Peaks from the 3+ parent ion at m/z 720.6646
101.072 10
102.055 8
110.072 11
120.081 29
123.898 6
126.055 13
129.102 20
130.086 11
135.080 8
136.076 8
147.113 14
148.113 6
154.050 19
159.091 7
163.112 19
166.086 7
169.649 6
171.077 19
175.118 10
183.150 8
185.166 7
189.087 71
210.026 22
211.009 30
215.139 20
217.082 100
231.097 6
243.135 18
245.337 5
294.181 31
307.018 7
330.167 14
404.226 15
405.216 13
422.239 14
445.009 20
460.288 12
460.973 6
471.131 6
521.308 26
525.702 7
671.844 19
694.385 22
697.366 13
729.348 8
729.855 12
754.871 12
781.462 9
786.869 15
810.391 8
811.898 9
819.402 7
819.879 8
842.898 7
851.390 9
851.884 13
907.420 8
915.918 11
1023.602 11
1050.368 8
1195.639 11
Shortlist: {"SELEEN[+0.9840]DM[+15.9949]GDNKFIVQFK": "very likely, 95%"}
Intensity explained: 60%
Measured neutral mass: 2158.972 Da
Order not shown by the fragments: S1-E2, G9-D10, N11-K12, F13-I14
Fragment assignments: imm Q = 101.072, imm E = 102.055, imm F = 120.081, y1-H2O = 129.102, y1-NH3 = 130.086, y1 = 147.113, a2 = 189.087, internal EL-CO = 215.139, b2 = 217.082, internal EL = 243.135, y2 = 294.181, b3 = 330.167, y3-H2O = 404.226, y3-NH3 = 405.216, y3 = 422.239, y4 = 521.308, y11²⁺ = 671.844, y12²⁺ = 729.348, y12²⁺ isotope = 729.855, y13-CH4SO²⁺ = 754.871, y6 = 781.462, y13²⁺ = 786.869, y14²⁺ = 851.390, y14²⁺ isotope = 851.884, y15²⁺ = 915.918, y8 = 1023.602, y10 = 1195.639

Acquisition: The digesting enzyme was trypsin. Mass spectrometer: Q Exactive. Fragmentation method: HCD.